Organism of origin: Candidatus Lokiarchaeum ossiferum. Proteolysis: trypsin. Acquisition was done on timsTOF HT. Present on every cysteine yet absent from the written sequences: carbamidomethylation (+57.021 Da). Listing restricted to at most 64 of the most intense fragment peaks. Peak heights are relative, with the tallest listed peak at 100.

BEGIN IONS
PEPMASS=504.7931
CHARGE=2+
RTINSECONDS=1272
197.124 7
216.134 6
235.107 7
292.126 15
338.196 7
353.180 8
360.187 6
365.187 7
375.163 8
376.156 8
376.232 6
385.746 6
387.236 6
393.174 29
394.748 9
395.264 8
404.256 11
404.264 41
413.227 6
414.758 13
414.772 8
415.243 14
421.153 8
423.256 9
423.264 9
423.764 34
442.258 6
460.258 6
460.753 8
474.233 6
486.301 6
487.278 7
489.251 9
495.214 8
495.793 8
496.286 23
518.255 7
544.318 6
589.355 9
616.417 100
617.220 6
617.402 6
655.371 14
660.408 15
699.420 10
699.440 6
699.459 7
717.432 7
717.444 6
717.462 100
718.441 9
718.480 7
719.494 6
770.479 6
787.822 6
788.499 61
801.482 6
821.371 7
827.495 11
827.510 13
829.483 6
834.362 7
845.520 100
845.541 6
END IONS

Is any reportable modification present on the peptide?
No reportable modification.

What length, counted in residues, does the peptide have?
9 residues long.

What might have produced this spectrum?
#1 YGATLVTRK - 0.99

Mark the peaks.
{"292.126": "b3", "375.163": "b4-H2O", "385.746": "y7-H2O++", "387.236": "y3-NH3", "393.174": "b4", "394.748": "y7++", "404.264": "y3", "414.758": "y8-NH3++", "423.264": "y8++", "486.301": "y4-NH3", "495.793": "parent-H2O++", "496.286": "parent-NH3++", "616.417": "y5", "699.459": "y6-H2O", "717.462": "y6", "770.479": "y7-H2O", "788.499": "y7", "827.510": "y8-H2O", "845.520": "y8"}